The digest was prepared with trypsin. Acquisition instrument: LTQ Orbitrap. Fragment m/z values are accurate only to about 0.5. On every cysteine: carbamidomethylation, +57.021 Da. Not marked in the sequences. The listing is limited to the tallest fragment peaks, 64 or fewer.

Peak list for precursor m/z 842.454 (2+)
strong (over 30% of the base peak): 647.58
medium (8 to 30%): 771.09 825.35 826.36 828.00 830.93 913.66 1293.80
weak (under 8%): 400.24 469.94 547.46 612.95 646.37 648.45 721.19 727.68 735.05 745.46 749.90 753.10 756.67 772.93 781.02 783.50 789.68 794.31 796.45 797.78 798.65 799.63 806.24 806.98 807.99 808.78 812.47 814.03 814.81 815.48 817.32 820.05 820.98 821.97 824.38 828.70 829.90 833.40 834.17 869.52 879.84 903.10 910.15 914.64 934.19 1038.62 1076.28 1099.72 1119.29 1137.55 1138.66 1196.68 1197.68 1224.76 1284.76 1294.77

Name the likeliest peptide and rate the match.
VGSFPPWPAVVFPQR
Estimated probability: 99%

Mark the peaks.
- y3, 400.24
- y4, 547.46
- y5, 646.37
- y8, 913.66
- y10, 1196.68
- y11, 1293.80
- y11(2+), 647.58
- y12(2+), 721.19
- b10, 1038.62
- b11, 1137.55
- b12, 1284.76
- y8 iso1, 914.64
- b11 iso1, 1138.66
- y10 iso1, 1197.68
- y11 iso1, 1294.77

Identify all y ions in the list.
y3, y4, y5, y8, y10, y11 and y12.

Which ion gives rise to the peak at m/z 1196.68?
The peak at m/z 1196.68 belongs to y10, i.e. the last 10 residues (PWPAVVFPQR), charge 1+.